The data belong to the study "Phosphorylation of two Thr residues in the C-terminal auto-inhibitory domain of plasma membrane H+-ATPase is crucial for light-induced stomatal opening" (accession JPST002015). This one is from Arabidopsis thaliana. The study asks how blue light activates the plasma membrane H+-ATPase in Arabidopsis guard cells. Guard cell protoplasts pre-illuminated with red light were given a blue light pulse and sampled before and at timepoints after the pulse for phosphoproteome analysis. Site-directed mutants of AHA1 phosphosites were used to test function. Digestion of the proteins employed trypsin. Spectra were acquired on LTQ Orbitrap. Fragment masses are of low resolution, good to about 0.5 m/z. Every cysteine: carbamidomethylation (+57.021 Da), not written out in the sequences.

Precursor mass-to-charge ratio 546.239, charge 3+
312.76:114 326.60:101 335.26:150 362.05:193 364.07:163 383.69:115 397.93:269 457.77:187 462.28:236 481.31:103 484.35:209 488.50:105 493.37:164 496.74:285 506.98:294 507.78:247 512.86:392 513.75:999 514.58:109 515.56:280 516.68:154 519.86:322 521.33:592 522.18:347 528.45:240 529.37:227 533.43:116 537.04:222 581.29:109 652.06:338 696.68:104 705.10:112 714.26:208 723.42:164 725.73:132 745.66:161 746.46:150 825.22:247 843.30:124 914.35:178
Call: HKDSLAAAES[Phospho]PDGMK
Probability correct: 0.99
Chemical formula: C64H106N19O27PS; Calculated monoisotopic mass: 1635.6964 Da; Explained intensity: 42%; Bond coverage: 6 of 14
Fragment ions: 335.26 = y3 +GMK, 714.26 = y6 +S[Phospho]PD, 843.30 = y7 +E, 914.35 = y8 +A, 457.77 = y8^2+, 493.37 = y9^2+ +A, 581.29 = b5, 723.42 = b7 +AA, 397.93 = b8^2+ +A, 462.28 = b9^2+ +E, 652.06 = b12^2+ +S[Phospho]PD, 519.86 = y10-H2O^2+, 496.74 = b10-H3PO4^2+, 513.75 = prec-H3PO4^3+